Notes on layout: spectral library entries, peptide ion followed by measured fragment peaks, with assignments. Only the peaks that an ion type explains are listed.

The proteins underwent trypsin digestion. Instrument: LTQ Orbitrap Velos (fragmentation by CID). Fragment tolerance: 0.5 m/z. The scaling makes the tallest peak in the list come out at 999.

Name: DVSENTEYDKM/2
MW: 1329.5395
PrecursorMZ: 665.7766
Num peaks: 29
215.04 91 b2
278.13 96 y2
393.14 134 y3
527.37 74 b5-18
545.28 96 b5
556.32 347 y4
558.72 496 y9(2+)
608.32 124 y10(2+)
628.37 108 b6-18
646.35 116 b6
656.91 674 precursor-18(2+)
685.45 109 y5
757.34 111 b7-18
775.21 137 b7
786.41 141 y6
882.36 206 y7-18
883.46 144 y7-18 M+1
900.40 316 y7
921.40 84 b8-17
938.39 127 b8
1029.49 158 y8
1030.58 87 y8 M+1
1053.43 384 b9
1098.52 126 y9-18
1099.55 88 y9-18 M+1
1116.50 999 y9
1117.47 108 y9 M+1
1181.50 296 b10
1182.60 73 b10 M+1
Assignment confidence: 99%